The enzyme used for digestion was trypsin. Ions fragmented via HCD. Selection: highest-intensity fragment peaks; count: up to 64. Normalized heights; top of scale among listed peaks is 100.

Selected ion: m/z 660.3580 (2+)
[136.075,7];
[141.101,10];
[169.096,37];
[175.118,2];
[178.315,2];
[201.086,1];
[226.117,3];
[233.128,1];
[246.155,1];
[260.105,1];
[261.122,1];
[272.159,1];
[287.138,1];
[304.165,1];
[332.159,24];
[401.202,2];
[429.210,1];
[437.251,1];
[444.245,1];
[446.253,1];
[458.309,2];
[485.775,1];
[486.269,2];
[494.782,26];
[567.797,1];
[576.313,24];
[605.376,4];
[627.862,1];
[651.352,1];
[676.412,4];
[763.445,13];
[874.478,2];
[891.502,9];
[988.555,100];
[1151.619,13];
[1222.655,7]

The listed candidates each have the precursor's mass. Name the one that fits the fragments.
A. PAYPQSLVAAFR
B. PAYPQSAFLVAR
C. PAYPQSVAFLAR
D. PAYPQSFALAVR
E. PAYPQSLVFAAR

It's B: PAYPQSAFLVAR. b and y ions matched to peaks: 13 for A, 16 for B, 14 for C, 14 for D and 14 for E.

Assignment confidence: firm
Fragment matches:
136.08: immonium Y
141.10: a2
169.10: b2
175.12: y1
226.12: internal-PQ
233.13: internal-YP-CO
246.16: y2
261.12: internal-YP
304.17: a3
332.16: b3
429.21: b4
437.25: y8-H2O 2+
446.25: y8 2+
458.31: y4
485.78: y9-H2O 2+
486.27: y9-NH3 2+
494.78: y9 2+
567.80: y10-NH3 2+
576.31: y10 2+
605.38: y5
651.35: p-H2O 2+
676.41: y6
763.45: y7
874.48: y8-NH3
891.50: y8
988.56: y9
1151.62: y10
1222.66: y11